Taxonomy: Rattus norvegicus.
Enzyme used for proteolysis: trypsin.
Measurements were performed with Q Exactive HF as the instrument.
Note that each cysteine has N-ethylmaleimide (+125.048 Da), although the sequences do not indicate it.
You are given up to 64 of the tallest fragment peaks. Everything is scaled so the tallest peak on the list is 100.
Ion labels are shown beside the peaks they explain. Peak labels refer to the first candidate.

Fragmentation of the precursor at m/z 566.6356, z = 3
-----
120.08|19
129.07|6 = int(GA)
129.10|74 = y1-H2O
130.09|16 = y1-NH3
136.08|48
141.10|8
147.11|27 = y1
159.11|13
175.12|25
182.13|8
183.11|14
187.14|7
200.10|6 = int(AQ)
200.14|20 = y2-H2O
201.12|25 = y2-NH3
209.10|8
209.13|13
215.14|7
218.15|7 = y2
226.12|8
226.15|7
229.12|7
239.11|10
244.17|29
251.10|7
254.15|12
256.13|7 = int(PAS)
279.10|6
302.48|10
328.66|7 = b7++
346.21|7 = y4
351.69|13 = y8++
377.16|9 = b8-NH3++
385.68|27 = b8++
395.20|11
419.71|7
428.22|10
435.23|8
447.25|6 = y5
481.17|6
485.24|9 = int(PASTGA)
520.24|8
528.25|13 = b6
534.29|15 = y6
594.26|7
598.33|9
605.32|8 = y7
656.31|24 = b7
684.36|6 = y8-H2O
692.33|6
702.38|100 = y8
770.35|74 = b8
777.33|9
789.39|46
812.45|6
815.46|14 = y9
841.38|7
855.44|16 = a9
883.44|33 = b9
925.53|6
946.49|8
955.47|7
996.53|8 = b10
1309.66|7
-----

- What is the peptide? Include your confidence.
  DGRGAAQNIIPASTGAAK (confident)

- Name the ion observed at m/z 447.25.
  The identity of the m/z 447.25 peak is y5: the last 5 residues (TGAAK), charge 1+.

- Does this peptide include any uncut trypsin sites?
  Cleavage did not occur after R3; the total is 1.

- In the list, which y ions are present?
  y1, y2, y4, y5, y6, y7, y8 and y9.